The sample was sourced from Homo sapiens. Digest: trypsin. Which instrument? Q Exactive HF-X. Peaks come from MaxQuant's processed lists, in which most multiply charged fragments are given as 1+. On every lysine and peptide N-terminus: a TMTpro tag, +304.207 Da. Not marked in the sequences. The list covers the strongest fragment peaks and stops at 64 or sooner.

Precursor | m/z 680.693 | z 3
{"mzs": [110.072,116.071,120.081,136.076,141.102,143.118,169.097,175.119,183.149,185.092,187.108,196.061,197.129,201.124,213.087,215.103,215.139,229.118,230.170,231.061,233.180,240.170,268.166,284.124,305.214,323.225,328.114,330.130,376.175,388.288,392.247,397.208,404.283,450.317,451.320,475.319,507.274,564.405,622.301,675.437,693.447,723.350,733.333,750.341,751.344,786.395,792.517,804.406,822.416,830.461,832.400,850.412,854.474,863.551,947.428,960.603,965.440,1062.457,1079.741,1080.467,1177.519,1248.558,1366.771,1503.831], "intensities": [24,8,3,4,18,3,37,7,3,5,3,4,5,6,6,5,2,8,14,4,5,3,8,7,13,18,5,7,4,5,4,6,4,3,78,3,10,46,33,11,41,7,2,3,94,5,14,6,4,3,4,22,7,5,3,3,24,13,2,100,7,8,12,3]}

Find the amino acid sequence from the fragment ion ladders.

The precursor at m/z 680.693, charge 3+, has a neutral mass of 2039.057 Da.

y ladder from the C-terminus, baseline water + proton = 19.018:
y1 451.320: +432.302 = K(+304.21)
y2 564.405: +113.085 = L/I
y3 693.447: +129.042 = E
y4 792.517: +99.070 = V
y5 863.551: +71.034 = A
y6 960.603: +97.052 = P
Final y -> MH+: 1079.46 = residues left unassigned

b series, N-terminal residue first, counted from a proton (1.007):
b1 392.247: +391.240 = S with the terminal +304.21
b2 507.274: +115.027 = D
b3 622.301: +115.027 = D
b4 751.344: +129.043 = E
b5 850.412: +99.068 = V
b6 965.440: +115.028 = D
b7 1080.467: +115.027 = D
b8 1177.519: +97.052 = P
b9 1248.558: +71.039 = A

Matched to SDDEVDDPAVELK, 2039.056 Da calc. The ladders do not distinguish L from I.

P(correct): 99%
Interpreted peaks: 141.10: internal PA-CO, 169.10: internal PA, 185.09: internal DP-CO, 187.11: internal VD-CO, 201.12: internal EV-CO, 213.09: internal DP, 215.10: internal VD, 229.12: internal EV, 231.06: internal DD, 268.17: internal PAV, 284.12: internal DPA, 305.21: cleaved tag, 328.11: internal DDP, 330.13: internal VDD, 392.25: b_1, 397.21: internal PAVE, 451.32: y_1, 507.27: b_2, 564.41: y_2, 622.30: b_3, 675.44: y_3-H2O, 693.45: y_3, 723.35: a_4, 733.33: b_4-H2O, 751.34: b_4, 792.52: y_4, 822.42: a_5, 832.40: b_5-H2O, 850.41: b_5, 863.55: y_5, 947.43: b_6-H2O, 960.60: y_6, 965.44: b_6, 1062.46: b_7-H2O, 1080.47: b_7, 1177.52: b_8, 1248.56: b_9